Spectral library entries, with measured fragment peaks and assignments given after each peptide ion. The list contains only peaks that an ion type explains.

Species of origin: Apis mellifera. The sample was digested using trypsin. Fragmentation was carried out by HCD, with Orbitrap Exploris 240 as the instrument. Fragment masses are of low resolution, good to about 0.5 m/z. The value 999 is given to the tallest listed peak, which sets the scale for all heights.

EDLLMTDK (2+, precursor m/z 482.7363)
(102.2,217) [a1]
(129.2,751) [y1-18]
(147.2,999) [y1]
(217.2,340) [a2]
(227.2,342) [b2-18]
(244.2,181) [y2-18]
(245.2,466) [b2 or y2-17]
(262.2,533) [y2]
(363.2,634) [y3]
(476.2,170) [y4-18]
(494.3,663) [y4]
(495.2,195) [y4 M+1]
(607.4,359) [y5]
Est. probability: 99%

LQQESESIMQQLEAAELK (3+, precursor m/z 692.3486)
(147.2,419) [y1]
(225.2,273) [b2-17]
(242.2,537) [b2]
(260.2,999) [y2]
(342.2,272) [a3]
(353.3,251) [b3-17]
(370.2,246) [b3]
(371.2,398) [y3-18]
(389.3,280) [y3]
(442.3,195) [y4-18]
(460.3,375) [y4]
(482.3,186) [b4-17]
(531.4,617) [y5]
(532.4,192) [y5 M+1]
(568.3,157) [b5-18]
(642.4,180) [y6-18]
(660.4,552) [y6]
(661.4,250) [y6 M+1]
(773.5,651) [y7]
(774.5,297) [y7 M+1]
(784.4,336) [b7-18]
(802.4,236) [b7]
(901.5,451) [y8]
(902.5,220) [y8 M+1]
(1012.6,277) [y9-17]
(1029.7,258) [y9]
(1160.7,180) [y10]
Est. probability: 99%

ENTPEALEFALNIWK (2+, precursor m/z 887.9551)
(147.2,226) [y1]
(159.2,378) [immonium W]
(216.2,226) [a2]
(226.2,606) [b2-18]
(227.1,999) [b2-17]
(244.2,590) [b2]
(316.2,199) [y2-17]
(327.2,357) [b3-18]
(333.2,665) [y2]
(345.2,233) [b3]
(446.3,284) [y3]
(543.4,157) [y4-17 or a5]
(560.3,346) [y4]
(561.2,139) [y4 M+1]
(673.5,236) [y5]
(744.4,170) [y6]
(891.6,345) [y7]
(1020.7,263) [y8]
(1021.6,180) [y8 M+1]
(1133.8,210) [y9]
(1134.8,136) [y9 M+1]
(1204.7,242) [y10]
(1205.7,152) [y10 M+1]
Est. probability: 99%